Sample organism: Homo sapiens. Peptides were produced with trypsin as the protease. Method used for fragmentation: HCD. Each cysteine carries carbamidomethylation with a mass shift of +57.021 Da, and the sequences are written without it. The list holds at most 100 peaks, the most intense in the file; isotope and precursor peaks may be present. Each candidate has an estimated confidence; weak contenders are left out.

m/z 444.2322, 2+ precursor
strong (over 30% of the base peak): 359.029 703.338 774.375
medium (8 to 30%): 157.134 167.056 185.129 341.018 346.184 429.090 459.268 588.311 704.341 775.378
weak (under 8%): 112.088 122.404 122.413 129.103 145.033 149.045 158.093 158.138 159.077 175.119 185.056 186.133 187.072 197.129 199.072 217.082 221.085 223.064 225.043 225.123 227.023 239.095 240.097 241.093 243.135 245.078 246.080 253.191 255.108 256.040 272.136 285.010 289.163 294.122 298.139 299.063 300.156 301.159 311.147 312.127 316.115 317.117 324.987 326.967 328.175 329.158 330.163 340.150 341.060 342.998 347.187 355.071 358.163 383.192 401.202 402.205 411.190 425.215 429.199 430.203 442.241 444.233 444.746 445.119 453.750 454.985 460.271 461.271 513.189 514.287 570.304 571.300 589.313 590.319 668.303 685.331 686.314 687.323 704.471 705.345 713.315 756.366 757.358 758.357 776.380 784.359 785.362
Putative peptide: IADELGNR
ID confidence: 99%
PTMs: none; Theoretical neutral mass: 886.4508 Da; Precursor error: -1.1 ppm; Cleavages seen: 7 of 7; Protein match: ZZ-type zinc finger-containing protein 3 (ZZZ3, Q8IYH5); Residues: 683-690; Protein's organism: Homo sapiens; Precursor neutral mass: 886.450 Da; Order not shown by the fragments: none
Annotated peaks:
R-NH3 immonium	112.088
a2	157.134
y1-NH3	158.093
a2 isotope	158.138
int AD-CO	159.077
y1	175.119
b2	185.129
b2 isotope	186.133
int AD	187.072
int DE-CO	217.082
int EL-H2O	225.123
int EL	243.135
int DE	245.078
int DE isotope	246.080
y2-NH3	272.136
y2	289.163
b3	300.156
b3 isotope	301.159
int ADE	316.115
int ADE isotope	317.117
y3-H2O	328.175
y3-NH3	329.158
y3-NH3 isotope	330.163
int DEL-H2O	340.150
y3	346.184
y3 isotope	347.187
int DEL	358.163
a4	401.202
a4 isotope	402.205
b4-H2O	411.190
b4	429.199
b4 isotope	430.203
y4-NH3	442.241
precursor++	444.233
y4	459.268
y4 isotope	460.271
y4 2nd isotope	461.271
y5-H2O	570.304
y5	588.311
y5 isotope	589.313
y5 2nd isotope	590.319
y6-H2O	685.331
y6-NH3	686.314
y6-NH3 isotope	687.323
y6	703.338
y6 isotope	704.341
y6 2nd isotope	705.345
y7-H2O	756.366
y7	774.375
y7 isotope	775.378
y7 2nd isotope	776.380